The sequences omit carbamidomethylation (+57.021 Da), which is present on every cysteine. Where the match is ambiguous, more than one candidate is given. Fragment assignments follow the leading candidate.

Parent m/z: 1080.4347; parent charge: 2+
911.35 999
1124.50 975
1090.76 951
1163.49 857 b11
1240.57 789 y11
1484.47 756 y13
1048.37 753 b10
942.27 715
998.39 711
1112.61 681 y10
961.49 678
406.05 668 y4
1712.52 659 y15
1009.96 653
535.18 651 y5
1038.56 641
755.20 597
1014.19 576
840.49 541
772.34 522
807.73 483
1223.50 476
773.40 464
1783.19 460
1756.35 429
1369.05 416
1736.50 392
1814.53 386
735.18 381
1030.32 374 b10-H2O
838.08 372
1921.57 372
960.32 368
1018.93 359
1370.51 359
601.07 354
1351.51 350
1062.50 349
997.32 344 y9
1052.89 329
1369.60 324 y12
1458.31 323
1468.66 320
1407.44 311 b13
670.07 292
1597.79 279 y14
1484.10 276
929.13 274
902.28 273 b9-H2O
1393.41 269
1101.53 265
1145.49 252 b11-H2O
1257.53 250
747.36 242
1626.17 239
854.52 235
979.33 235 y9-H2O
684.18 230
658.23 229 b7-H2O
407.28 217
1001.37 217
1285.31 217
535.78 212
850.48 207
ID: GGTMTDLDEQDDESMETTGK [99%]
Modified residues: none
Elemental formula: C83H134N22O41S2
Theoretical neutral mass: 2158.8518 Da
Matched intensity: 30%
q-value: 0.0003
Order not shown by the fragments: G1-T5, D12-E13, S14-M15, T17-K20

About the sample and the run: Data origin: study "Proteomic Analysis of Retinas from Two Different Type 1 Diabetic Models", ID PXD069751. Sample organism: Mus musculus. The sample: material: retina. Digestion enzyme: trypsin. Tandem mass spectra were obtained on Orbitrap Eclipse by means of CID fragmentation. Fragments were measured at unit resolution, so match them within 0.5 m/z.